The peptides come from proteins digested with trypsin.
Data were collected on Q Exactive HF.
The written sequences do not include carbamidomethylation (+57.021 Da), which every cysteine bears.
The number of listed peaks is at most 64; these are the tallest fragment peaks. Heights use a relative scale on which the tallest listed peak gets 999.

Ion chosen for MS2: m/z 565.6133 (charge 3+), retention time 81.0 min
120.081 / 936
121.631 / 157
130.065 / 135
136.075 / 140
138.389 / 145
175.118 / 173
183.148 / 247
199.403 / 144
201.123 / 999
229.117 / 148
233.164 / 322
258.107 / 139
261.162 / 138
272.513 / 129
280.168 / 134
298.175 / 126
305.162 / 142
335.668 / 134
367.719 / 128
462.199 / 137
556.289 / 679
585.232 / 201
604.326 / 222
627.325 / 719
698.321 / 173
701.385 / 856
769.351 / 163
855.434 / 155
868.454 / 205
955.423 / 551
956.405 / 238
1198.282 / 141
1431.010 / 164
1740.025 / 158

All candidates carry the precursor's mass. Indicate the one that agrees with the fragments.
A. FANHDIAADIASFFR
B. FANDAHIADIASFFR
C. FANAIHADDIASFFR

Chosen: A (FANHDIAADIASFFR).

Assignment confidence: 99%
Annotated peaks:
* 120.08 = imm(F)
* 175.12 = y1
* 201.12 = int(DI-28)
* 229.12 = int(DI)
* 258.11 = int(AAD)
* 305.16 = a3
* 556.29 = y4
* 585.23 = b5
* 627.33 = y5
* 698.32 = b6
* 769.35 = b7
* 855.43 = y7
* 955.42 = b9